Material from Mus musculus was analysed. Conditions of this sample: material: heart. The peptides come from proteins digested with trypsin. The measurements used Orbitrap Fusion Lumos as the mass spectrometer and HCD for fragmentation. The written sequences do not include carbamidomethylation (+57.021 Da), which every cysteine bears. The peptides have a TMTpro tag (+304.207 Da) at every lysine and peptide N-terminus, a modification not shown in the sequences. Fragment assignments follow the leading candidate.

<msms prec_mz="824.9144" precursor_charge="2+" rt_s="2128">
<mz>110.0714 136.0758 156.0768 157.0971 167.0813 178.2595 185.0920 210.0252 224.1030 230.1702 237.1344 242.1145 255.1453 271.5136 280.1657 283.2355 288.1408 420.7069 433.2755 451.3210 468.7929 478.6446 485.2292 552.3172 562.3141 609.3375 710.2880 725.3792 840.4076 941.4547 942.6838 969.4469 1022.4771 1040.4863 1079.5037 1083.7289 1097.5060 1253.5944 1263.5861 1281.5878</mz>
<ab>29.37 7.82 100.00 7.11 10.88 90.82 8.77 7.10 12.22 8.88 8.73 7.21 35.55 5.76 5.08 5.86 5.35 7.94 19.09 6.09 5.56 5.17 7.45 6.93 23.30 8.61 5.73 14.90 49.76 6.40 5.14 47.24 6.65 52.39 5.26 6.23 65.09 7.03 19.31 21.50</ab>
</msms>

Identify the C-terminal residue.
Histidine (H).

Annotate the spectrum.
110.0714 Imm-H, 136.0758 Imm-Y, 156.0768 y1, 157.0971 PS-CO internal, 167.0813 PS-H2O internal, 185.0920 PS internal, 224.1030 GPS-H2O internal, 237.1344 y2-H2O, 242.1145 GPS internal, 255.1453 y2, 433.2755 b1, 552.3172 y5, 562.3141 b2, 609.3375 y6, 725.3792 b3, 840.4076 b4, 941.4547 a5, 969.4469 b5, 1022.4771 b6-H2O, 1040.4863 b6, 1079.5037 b7-H2O, 1097.5060 b7, 1253.5944 a9, 1263.5861 b9-H2O, 1281.5878 b9

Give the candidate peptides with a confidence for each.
{"QEYDEAGPSIVH": 0.99}